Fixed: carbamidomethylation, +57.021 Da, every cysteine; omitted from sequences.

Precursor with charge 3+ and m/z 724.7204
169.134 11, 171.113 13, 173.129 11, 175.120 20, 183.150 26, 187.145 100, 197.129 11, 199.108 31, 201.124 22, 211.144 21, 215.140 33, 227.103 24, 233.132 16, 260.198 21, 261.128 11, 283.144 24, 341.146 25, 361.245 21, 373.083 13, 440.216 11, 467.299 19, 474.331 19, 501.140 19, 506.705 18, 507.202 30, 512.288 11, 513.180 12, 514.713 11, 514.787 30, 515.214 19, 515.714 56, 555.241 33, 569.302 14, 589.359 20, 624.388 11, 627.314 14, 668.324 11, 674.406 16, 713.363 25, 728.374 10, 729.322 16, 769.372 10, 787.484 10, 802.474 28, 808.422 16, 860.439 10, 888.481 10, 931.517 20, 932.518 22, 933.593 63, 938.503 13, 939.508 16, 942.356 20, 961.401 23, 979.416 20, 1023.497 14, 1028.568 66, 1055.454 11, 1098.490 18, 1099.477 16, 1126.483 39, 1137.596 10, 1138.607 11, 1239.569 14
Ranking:
1. AREEENYSFLPLVHNIIK (90%)
Modifications: none
Calculated monoisotopic mass: 2171.1375 Da
Precursor error: +0.9 ppm
Explained intensity: 26%
Cleavages seen: 7 of 17
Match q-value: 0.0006
Protein: Mediator of RNA polymerase II transcription subunit 9 (MED9, Q9NWA0)
Protein positions: 57-74
Organism: Homo sapiens
Peaks accounted for: y2 +IK at 260.198 | y3 2+ +I at 187.145 | y5 +HN at 624.388 | y8 +PLV at 933.593 | y8 2+ at 467.299 | b6 at 729.322 | b8 +YS at 979.416 | b9 +F at 1126.483 | b10 +L at 1239.569 | b8-H2O at 961.401 | a9 at 1098.490 | internal PLVHNI at 674.406

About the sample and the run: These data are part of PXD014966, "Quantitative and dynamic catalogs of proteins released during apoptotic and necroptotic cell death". Species sampled: Homo sapiens. Sample conditions: time: 3 h; method: label-free. Enzyme: trypsin. The data were collected using HCD fragmentation.